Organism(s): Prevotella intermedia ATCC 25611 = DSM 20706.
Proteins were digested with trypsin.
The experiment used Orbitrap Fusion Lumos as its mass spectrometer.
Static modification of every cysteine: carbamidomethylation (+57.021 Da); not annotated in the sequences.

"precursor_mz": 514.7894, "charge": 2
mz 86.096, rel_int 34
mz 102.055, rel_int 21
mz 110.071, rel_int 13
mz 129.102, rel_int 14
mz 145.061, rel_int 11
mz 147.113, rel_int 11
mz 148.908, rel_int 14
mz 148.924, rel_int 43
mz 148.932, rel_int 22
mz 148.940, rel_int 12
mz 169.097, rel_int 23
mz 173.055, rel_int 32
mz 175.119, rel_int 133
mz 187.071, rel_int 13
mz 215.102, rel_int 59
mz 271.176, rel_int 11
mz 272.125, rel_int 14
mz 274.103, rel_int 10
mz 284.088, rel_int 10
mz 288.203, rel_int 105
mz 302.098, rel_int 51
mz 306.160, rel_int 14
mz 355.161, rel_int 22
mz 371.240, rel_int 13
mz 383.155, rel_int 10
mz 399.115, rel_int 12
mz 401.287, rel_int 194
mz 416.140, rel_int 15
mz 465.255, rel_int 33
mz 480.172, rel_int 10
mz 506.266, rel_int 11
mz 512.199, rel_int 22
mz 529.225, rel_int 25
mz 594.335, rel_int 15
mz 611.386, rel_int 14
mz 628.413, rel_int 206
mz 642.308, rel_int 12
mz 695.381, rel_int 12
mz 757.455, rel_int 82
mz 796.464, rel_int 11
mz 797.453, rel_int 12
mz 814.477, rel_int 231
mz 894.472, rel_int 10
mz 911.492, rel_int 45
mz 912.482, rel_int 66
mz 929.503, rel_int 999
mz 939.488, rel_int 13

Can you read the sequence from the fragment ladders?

With a charge of 2+, the precursor at m/z 514.7894 amounts to 1027.564 Da as a neutral molecule.

y series, reading in from the C-terminus, initial value water plus a proton (19.018):
y1 175.119: +156.101 = R
y2 288.203: +113.084 = L/I
y3 401.287: +113.084 = L/I
y5 628.413: +227.126 = maybe A + R, or L/I + N, or Q + V; order not shown
y6 757.455: +129.042 = E
y7 814.477: +57.022 = G
y8 929.503: +115.026 = D
Taking the last y ion from MH+ leaves 99.07 = V

b ions, from the N-terminus, starting at a proton (1.007):
b2 215.102: +214.095 = maybe D + V; order not shown
b3 272.125: +57.023 = G

Sequence with mass gaps: VDGE[227.126]LLR. Each L may be isoleucine.

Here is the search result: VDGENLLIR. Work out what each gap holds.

NL accounts for the 227.126 gap (calc. 227.127).
The whole peptide comes to 1027.566 Da, against 1027.564 measured.

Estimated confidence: 99%
Fragment matches:
ion	m/z
y1	175.119
y2	288.203
y3	401.287
y5	628.413
y6	757.455
y7	814.477
y8	929.503
y8 2+	465.255
b2	215.102
b3	272.125
y2-NH3	271.176
y5-NH3	611.386
y7-H2O	796.464
y7-NH3	797.453
y8-H2O	911.492
y8-NH3	912.482
b4-H2O	383.155
internal DG-CO	145.061
internal DG	173.055
internal GE	187.071
internal DGE-H2O	284.088
internal DGE	302.098
internal DGEN	416.140
L/I immonium	86.096
E immonium	102.055